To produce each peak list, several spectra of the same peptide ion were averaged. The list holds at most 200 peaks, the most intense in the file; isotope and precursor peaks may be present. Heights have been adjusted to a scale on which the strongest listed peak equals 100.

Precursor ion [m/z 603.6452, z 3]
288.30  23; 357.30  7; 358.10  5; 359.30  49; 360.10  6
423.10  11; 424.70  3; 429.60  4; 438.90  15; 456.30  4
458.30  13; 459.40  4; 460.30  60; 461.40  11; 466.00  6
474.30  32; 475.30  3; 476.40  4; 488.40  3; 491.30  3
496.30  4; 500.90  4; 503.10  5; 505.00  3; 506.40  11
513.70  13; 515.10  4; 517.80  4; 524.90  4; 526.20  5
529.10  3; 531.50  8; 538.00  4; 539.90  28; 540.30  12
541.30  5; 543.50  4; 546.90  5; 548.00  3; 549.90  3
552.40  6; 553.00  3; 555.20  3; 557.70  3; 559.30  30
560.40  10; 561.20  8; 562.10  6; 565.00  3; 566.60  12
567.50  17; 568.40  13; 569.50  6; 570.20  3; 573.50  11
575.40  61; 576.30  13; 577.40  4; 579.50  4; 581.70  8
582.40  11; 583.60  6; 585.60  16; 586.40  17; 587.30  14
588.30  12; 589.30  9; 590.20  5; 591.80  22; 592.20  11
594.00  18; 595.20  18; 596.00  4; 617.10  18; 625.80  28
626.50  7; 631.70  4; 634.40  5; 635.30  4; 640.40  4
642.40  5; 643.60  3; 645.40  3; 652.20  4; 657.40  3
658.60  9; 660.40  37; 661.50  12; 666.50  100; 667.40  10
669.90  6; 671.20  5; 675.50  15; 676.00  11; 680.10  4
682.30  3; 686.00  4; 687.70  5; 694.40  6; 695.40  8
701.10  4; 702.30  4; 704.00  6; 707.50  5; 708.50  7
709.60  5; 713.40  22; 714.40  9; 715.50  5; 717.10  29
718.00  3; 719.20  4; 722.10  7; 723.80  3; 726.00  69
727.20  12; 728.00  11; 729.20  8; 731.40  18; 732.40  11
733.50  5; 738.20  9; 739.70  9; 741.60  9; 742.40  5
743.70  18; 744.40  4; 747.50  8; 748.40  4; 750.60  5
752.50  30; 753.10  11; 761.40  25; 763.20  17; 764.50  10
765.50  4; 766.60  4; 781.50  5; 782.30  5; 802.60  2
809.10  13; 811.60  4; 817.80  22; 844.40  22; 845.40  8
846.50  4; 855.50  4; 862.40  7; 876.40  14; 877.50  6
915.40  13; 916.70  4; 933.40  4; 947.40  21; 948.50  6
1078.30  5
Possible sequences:
#1 CVVDAATAYESILNAIR, 99%
Modified residues: none
Molecular formula: C78H129N21O26S
Bonds covered: 7 of 16
Order taken from the database: C1-A6, E10-I12, L13-N14, I16-R17
Annotation:
288.30  y2
359.30  y3
586.40  y5
458.30  y8++
539.90  y9++
575.40  y10++
625.80  y11++
559.30  b6
660.40  b7
731.40  b8
726.00  b14++
761.40  b15++
713.40  b8-H2O
876.40  b9-H2O
752.50  b15-H2O++
460.30  a5
360.10  y3 iso1
560.40  b6 iso1
714.40  b8-H2O iso1
732.40  b8 iso1
877.50  b9-H2O iso1

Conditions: Sample from Rattus norvegicus. For these spectra the fragmentation method was CID. Fragments were measured at unit resolution, so match them within 0.5 m/z.